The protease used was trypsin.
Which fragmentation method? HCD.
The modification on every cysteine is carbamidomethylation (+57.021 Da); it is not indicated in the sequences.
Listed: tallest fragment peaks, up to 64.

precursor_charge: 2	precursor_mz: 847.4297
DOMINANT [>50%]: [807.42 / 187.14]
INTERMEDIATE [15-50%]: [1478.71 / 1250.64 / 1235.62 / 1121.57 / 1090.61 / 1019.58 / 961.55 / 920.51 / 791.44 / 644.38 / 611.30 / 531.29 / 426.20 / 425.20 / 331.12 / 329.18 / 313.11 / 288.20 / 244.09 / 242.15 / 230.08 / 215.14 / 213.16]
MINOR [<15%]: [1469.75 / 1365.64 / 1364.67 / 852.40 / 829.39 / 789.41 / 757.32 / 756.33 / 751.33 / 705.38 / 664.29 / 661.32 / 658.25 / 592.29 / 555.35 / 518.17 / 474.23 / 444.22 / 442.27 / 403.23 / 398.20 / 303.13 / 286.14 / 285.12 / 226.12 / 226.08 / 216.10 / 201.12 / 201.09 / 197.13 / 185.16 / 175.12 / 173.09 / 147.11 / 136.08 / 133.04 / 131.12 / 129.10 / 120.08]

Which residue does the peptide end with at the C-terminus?
K (lysine).

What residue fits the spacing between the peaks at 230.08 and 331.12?
With a residue mass of 101.05, threonine (T) matches the gap of 101.04.

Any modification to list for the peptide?
No reportable modification.

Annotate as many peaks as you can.
147.11 -> y1 +K, 425.20 -> y3 +YD, 611.30 -> y5 +SV, 807.42 -> y7 +PV, 920.51 -> y8 +I, 1019.58 -> y9 +V, 1090.61 -> y10 +A, 1250.64 -> y11 +C, 230.08 -> b2 +DN, 331.12 -> b3 +T, 129.10 -> y1-H2O, 789.41 -> y7-H2O, 313.11 -> b3-H2O, 426.20 -> b4-H2O, 658.25 -> b6-NH3, 756.33 -> b7-H2O, 757.32 -> b7-NH3, 303.13 -> a3, 185.16 -> int VI-CO, 187.14 -> int TL-CO, 197.13 -> int PV, 213.16 -> int VI, 215.14 -> int TL, 216.10 -> int NT, 329.18 -> int NTL, 661.32 -> int PVSVYD, 133.04 -> imm. C(cam), 136.08 -> imm. Y

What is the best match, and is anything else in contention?
DNTLCAVIPVSVYDK 99%

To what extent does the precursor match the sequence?
The m/z should be 847.4269 in theory, so the error is +3.3 ppm.

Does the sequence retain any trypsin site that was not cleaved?
No.

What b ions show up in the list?
b2 and b3.

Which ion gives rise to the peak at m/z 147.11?
For m/z 147.11, the assignment is y1: the last residue (K), charge 1+.